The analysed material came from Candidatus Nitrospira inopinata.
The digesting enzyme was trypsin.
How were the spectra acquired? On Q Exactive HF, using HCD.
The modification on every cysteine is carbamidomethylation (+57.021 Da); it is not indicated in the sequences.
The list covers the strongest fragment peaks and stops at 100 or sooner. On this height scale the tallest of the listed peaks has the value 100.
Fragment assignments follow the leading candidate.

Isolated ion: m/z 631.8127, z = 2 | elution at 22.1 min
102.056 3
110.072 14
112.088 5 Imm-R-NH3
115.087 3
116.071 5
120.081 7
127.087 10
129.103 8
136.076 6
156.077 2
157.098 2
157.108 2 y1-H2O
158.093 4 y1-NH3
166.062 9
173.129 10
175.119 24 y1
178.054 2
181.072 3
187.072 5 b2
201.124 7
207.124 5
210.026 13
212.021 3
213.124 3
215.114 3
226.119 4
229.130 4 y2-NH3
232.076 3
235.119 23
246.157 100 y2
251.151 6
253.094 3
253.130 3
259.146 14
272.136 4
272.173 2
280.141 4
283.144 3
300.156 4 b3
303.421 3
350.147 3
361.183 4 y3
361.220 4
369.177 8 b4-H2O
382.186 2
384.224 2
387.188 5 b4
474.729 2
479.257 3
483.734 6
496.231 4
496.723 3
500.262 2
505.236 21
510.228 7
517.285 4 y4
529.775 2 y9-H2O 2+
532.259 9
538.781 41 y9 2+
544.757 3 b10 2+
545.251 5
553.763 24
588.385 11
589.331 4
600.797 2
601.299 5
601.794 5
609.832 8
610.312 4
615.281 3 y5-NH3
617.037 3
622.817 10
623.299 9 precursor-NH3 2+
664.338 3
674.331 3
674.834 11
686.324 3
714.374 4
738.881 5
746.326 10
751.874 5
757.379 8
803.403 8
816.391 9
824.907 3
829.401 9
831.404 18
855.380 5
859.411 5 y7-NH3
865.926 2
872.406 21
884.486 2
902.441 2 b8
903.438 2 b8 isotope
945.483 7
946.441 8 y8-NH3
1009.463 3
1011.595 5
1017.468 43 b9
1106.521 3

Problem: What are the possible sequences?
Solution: ADLSIMDRDAR [0.99]

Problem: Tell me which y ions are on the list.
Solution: y1, y2, y3, y4 and y9.

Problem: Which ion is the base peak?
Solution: The ion observed at m/z 246.157 is y2. It represents the last 2 residues (AR), charge 1+.

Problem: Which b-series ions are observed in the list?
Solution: b2, b3, b4, b8, b9 and b10.

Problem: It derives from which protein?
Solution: Urease accessory protein UreG (ureG, A0A0S4KW19), residues 181 to 191.